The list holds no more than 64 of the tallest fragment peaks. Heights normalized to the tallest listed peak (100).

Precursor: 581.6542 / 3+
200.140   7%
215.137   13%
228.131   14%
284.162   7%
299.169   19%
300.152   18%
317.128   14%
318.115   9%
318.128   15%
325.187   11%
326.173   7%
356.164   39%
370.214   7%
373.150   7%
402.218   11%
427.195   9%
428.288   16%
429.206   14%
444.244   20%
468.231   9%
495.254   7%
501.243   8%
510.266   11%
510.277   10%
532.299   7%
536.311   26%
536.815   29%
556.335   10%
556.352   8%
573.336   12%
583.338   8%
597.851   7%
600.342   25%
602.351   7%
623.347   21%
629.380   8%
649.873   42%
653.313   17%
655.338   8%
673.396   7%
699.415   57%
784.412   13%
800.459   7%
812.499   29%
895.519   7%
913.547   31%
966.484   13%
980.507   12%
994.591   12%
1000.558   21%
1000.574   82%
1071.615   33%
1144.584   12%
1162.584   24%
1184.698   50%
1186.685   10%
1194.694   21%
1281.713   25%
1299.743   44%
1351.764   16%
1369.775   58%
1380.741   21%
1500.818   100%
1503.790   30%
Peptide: EIMANLASTIVRPEAK
Est. probability: 99%
Chemical formula: C75H131N21O24S | Calculated mass: 1741.9397 Da | Share of listed intensity explained: 57% | Cleavages seen: 11 of 15 | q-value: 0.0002 | Source protein: DUF4136 domain-containing protein (CCNA_00124, A0A0H3C597) | Location: 180-195 | Measured neutral mass: 1741.941 Da | Order not fixed by the main ion series: E1-I2, P13-K16
Marked peaks:
444.244: y4
600.342: y5
699.415: y6
812.499: y7
913.547: y8
1000.574: y9
1071.615: y10
536.311: y10 2+
1184.698: y11
649.873: y12 2+
1369.775: y13
1500.818: y14
200.140: y2-H2O
1351.764: y13-H2O
356.164: b3-H2O
427.195: b4-H2O
1281.713: b12-H2O
215.137: a2
299.169: internal ANL
317.128: internal MAN
536.815: y10 2+ isotope

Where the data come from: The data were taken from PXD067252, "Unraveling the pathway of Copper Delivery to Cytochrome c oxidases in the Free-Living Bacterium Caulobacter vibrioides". Sample origin: Caulobacter vibrioides NA1000. Sample conditions: strain: NA1000; material: whole cells. Digestion protease: trypsin. The spectra were recorded on timsTOF Pro.